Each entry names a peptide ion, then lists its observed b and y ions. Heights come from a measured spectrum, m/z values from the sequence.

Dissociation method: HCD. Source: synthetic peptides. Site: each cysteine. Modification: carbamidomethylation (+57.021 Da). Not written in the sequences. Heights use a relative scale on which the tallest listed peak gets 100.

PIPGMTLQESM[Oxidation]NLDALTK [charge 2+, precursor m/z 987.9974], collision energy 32
147.1128 12 y1
211.1441 19 b2
248.1605 30 y2
361.2445 17 y3
365.2183 2 b4
432.2816 27 y4
547.3086 16 y5
597.3065 2 b6
660.3926 3 y6
774.4356 8 y7
838.4492 2 b8
882.9290 100 y16++
921.4710 3 y8
939.4710 4 y17++
1008.5031 24 y9
1137.5457 21 y10
1265.6042 22 y11
1378.6882 13 y12
1479.7360 12 y13
1667.7979 3 y15
1764.8507 11 y16

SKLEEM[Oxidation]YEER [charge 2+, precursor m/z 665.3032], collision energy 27
175.1190 12 y1
216.1343 68 b2
304.1616 28 y2
329.2183 30 b3
433.2041 4 y3
458.2609 14 b4
557.7397 8 y8++
587.3035 12 b5
596.2675 12 y4
621.7872 14 y9++
734.3389 3 b6
743.3029 18 y5
872.3455 32 y6
897.4022 3 b7
1001.3881 66 y7
1026.4448 12 b8
1114.4722 100 y8
1155.4874 5 b9

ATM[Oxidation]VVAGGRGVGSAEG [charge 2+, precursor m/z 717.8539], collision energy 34
173.0921 6 b2
205.0819 3 y2
276.1190 2 y3
320.1275 50 b3
419.1959 31 b4
518.2643 6 b5
576.2624 1 y7
589.3014 2 b6
732.3635 2 y8
789.3849 10 y9
846.4064 57 y10
859.4454 2 b9
916.4669 1 b10
917.4435 100 y11
1015.5353 4 b11
1016.5120 72 y12
1072.5568 2 b12
1115.5803 30 y13
1159.5889 2 b13
1230.6260 2 b14
1262.6157 2 y14

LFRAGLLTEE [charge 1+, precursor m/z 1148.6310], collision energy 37
148.0604 6 y1
261.1598 65 b2
277.1030 10 y2
378.1507 19 y3
417.2609 100 b3
488.2980 14 b4
491.2348 4 y4
545.3195 19 b5
658.4035 22 b6
771.4875 11 b7
872.5353 9 b8
888.4785 16 y8
1001.5778 26 b9
1035.5470 8 y9

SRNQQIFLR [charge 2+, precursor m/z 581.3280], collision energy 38
175.1190 100 y1
243.6246 8 b4++
244.1404 13 b2
288.2030 15 y2
307.6539 15 b5++
358.1833 14 b3
364.1959 3 b6++
435.2714 34 y3
486.2419 17 b4
537.8120 6 y8++
548.3555 27 y4
614.3005 52 b5
676.4141 27 y5
727.3846 36 b6
804.4727 22 y6
874.4530 34 b7
918.5156 45 y7
987.5370 11 b8

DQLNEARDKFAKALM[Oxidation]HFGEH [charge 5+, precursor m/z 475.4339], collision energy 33
156.0768 100 y1
244.0928 41 b2
285.1194 3 y2
313.6377 9 y5++
342.1408 22 y3
357.1768 3 b3
386.1905 2 y10+++
387.1554 4 y6++
435.2133 9 y11+++
443.6974 4 y7++
477.9116 7 y12+++
479.2160 12 y8++
489.2092 20 y4
516.2539 2 y13+++
535.7649 2 b9++
543.2635 9 y9++
568.2876 2 y14+++
578.7820 12 y10++
591.9666 12 y15+++
626.2681 13 y5
628.9844 4 b16+++
634.9808 10 y16+++
652.3162 12 y11++
672.9951 18 y17+++
773.3035 3 y6
886.3876 2 y7
957.4247 3 y8
1085.5197 1 y9

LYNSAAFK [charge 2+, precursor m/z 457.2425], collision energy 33
147.1128 26 y1
277.1547 12 b2
294.1812 58 y2
365.2183 37 y3
436.2554 21 y4
523.2875 31 y5
620.3038 18 b6
637.3304 100 y6
800.3937 56 y7

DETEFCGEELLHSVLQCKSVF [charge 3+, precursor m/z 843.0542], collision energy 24
166.0863 16 y1
245.0768 54 b2
346.1245 24 b3
441.2311 2 y7++
475.1671 19 b4
480.2816 3 y4
602.8108 5 y10++
622.2355 9 b5
640.3123 6 y5
659.3528 3 y11++
715.8948 5 y12++
768.3709 6 y6
780.4161 6 y13++
844.9374 7 y14++
873.4482 50 y15++
881.4550 8 y7
953.4635 78 y16++
1026.9977 100 y17++
1067.5554 4 y9
1091.5190 37 y18++
1142.0428 50 y19++
1181.5381 4 b20++
1204.6143 3 y10

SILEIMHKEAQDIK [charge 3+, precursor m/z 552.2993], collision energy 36
147.1128 68 y1
201.1234 80 b2
260.1969 100 y2
375.2238 14 y3
484.7616 35 y8++
503.2824 5 y4
550.2819 25 y9++
574.3195 20 y5
606.8239 34 y10++
671.3452 39 y11++
703.3621 33 y6
727.8872 55 y12++
831.4570 44 y7
968.5160 40 y8
1099.5564 15 y9
1212.6405 8 y10